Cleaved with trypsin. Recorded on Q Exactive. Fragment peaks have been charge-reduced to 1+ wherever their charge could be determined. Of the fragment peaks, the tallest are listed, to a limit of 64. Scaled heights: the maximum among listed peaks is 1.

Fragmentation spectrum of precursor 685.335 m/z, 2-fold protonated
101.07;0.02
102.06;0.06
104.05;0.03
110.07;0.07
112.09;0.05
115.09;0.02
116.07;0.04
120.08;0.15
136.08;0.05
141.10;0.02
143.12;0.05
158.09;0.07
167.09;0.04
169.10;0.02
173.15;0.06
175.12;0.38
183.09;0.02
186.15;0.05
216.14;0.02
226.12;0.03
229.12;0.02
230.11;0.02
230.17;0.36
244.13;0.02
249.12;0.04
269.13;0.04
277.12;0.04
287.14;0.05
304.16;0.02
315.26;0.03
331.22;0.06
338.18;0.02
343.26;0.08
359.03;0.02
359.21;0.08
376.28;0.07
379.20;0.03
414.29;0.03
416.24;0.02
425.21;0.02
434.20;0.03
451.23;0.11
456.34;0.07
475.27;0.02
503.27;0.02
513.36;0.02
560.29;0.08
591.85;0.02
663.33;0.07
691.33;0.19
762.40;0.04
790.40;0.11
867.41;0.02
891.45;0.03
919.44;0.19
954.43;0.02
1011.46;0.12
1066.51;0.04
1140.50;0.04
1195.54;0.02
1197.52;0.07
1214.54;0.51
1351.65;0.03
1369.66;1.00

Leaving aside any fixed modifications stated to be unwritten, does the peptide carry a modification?
Yes, report a TMT 6/10/11-plex tag on the N-terminus.

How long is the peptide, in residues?
Residues: 10.

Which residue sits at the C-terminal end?
R = arginine.

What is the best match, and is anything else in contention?
1. [TMT6plex]-EGSGMVEFER - high

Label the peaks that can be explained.
175.12 is y1, 304.16 is y2, 451.23 is y3, 867.41 is y7, 434.20 is y7^2, 954.43 is y8, 1011.46 is y9, 359.21 is b1, 416.24 is b2, 503.27 is b3, 560.29 is b4, 691.33 is b5, 790.40 is b6, 919.44 is b7, 1066.51 is b8, 1195.54 is b9, 158.09 is y1-NH3, 287.14 is y2-NH3, 331.22 is a1, 475.27 is a3, 663.33 is a5, 762.40 is a6, 891.45 is a7, 1369.66 is precursor, 102.06 is immonium E, 104.05 is immonium M, 112.09 is immonium R-NH3, 120.08 is immonium F, 230.17 is cleaved tag

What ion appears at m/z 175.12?
The annotation at m/z 175.12 is y1, which stands for the last residue (R), charge 1+.

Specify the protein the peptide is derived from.
1-deoxy-D-xylulose-5-phosphate synthase (dxs, Q0K860), residues 348 to 357.

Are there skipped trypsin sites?
Count: 0.